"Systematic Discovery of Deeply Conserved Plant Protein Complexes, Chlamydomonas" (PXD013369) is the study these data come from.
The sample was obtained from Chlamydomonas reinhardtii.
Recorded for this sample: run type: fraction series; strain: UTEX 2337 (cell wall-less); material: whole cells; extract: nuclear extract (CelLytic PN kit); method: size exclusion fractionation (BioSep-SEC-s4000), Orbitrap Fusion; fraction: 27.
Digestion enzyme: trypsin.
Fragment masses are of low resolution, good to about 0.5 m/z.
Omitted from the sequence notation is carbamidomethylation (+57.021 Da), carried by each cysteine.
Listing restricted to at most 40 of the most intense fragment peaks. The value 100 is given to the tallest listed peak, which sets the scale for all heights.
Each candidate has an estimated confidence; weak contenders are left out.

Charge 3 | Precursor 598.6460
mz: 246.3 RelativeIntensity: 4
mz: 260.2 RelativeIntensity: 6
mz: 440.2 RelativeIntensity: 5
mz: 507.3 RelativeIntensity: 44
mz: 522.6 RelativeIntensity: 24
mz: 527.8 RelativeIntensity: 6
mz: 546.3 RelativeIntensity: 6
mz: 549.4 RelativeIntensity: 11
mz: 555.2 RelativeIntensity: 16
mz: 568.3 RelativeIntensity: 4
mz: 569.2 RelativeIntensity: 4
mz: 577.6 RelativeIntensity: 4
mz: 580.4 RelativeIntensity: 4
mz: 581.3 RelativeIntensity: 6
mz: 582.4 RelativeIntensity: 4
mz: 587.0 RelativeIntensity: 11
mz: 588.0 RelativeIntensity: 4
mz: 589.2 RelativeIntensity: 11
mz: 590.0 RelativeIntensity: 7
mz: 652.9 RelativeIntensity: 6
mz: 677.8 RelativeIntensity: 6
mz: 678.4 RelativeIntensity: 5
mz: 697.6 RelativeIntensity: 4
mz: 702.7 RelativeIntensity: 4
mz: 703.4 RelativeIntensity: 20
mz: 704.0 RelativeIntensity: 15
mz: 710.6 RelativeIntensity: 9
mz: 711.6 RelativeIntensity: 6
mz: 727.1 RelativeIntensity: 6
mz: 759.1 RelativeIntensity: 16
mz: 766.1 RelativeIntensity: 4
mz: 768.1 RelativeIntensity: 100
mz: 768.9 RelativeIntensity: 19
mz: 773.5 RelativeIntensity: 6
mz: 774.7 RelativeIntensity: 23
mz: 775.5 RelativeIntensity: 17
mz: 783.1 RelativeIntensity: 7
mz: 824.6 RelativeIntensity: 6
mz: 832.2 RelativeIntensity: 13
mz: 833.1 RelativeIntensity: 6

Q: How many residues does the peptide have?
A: Length: 16 residues.

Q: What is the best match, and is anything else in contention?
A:
1. MKETAQAFLGADREVK | near certain

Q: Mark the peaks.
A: 246.3 y2; 260.2 b2; 555.2 y15^3; 652.9 y12^2; 703.4 y13^2; 710.6 b13^2; 759.1 y14-H2O^2; 768.1 y14^2; 774.7 b14^2 or y7; 824.6 b15^2; 832.2 y15^2

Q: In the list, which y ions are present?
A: y2, y12, y13, y14 and y15.

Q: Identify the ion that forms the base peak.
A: The peak at m/z 768.1 is the ion y14^2, which here means the last 14 residues (ETAQAFLGADREVK), charge 2+.

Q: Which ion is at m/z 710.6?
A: The peak at m/z 710.6 is the ion b13^2, which here means the first 13 residues (MKETAQAFLGADR), charge 2+.